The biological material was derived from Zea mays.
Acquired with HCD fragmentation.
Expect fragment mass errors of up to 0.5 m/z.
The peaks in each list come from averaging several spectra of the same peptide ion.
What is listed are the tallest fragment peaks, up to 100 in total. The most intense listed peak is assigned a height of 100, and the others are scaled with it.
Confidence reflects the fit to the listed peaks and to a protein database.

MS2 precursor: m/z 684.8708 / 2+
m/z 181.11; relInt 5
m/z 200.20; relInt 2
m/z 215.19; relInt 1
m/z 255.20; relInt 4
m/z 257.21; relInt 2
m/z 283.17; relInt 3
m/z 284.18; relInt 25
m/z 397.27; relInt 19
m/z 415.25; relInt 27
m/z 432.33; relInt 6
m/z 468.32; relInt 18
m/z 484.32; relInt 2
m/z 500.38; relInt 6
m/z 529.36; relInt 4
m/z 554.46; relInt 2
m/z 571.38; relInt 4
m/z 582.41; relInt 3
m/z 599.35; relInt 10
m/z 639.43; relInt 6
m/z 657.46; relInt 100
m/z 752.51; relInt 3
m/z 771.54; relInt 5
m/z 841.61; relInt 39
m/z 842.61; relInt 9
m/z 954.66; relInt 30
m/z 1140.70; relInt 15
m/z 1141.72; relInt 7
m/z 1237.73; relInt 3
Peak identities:
* 657.46 = y6
* 841.61 = y8
* 954.66 = y9
* 415.25 = b3
* 397.27 = b3-H2O
* 1140.70 = y10
* 599.35 = b5
* 842.61 = y8 isotope
* 1141.72 = y10 isotope
* 639.43 = y6-H2O
* 432.33 = y4
* 500.38 = a4
* 571.38 = a5
* 582.41 = b5-NH3
* 1237.73 = y11
* 752.51 = y7-H2O
Putative peptide: MPWLAIPQGDIK - 99%
Modifications: none | Molecular formula: C64H101N15O16S | Calculated monoisotopic mass: 1367.7271 Da | Explained intensity: 80%